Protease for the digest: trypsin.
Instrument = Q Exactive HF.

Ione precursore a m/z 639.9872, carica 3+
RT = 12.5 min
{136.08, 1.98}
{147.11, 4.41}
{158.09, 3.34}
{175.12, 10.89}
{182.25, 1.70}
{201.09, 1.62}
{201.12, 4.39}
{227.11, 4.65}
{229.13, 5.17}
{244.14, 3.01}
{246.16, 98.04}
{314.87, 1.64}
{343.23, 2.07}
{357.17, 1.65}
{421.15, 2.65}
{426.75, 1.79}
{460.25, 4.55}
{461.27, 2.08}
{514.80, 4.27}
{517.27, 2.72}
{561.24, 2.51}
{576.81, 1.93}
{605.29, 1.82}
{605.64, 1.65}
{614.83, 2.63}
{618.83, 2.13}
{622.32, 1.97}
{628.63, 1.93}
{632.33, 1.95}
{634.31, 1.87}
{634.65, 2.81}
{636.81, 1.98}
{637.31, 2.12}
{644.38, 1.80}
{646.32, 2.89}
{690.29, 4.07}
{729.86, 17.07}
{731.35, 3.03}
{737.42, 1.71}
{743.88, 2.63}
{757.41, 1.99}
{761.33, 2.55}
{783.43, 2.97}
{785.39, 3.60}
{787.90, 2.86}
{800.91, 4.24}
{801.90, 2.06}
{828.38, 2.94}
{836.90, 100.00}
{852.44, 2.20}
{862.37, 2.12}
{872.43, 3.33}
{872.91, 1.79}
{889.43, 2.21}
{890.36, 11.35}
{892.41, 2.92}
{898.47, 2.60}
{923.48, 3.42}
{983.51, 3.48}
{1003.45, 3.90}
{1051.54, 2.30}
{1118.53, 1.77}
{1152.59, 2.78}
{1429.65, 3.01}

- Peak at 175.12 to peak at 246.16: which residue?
  Here the gap is 71.04, a match for alanine (A) with its residue mass of 71.04.

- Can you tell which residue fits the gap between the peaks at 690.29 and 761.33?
  Between the peaks lies a gap of 71.04, matching alanine (A), for which the residue mass is 71.04.

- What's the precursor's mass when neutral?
  Subtract 1.00728 from the m/z and multiply the result by 3: 1916.940 Da.

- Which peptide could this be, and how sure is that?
  SRGMEEAEIIRADVDAR
Confidence: near certain, 99%

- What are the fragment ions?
  158.09 y1-17; 175.12 y1; 201.09 int(EA); 227.11 b2-17; 229.13 y2-17; 244.14 b2; 246.16 y2; 460.25 y4; 514.80 y9^2+; 561.24 b5; 614.83 y11^2+; 634.31 precursor-17^3+; 634.65 precursor-17^3+ isotope; 646.32 y6; 690.29 b6; 729.86 b13^2+; 743.88 y13^2+; 761.33 b7; 785.39 y7-17; 828.38 b15-17^2+; 836.90 b15^2+; 862.37 a8; 872.43 b16^2+; 890.36 b8; 898.47 y8-17; 1003.45 b9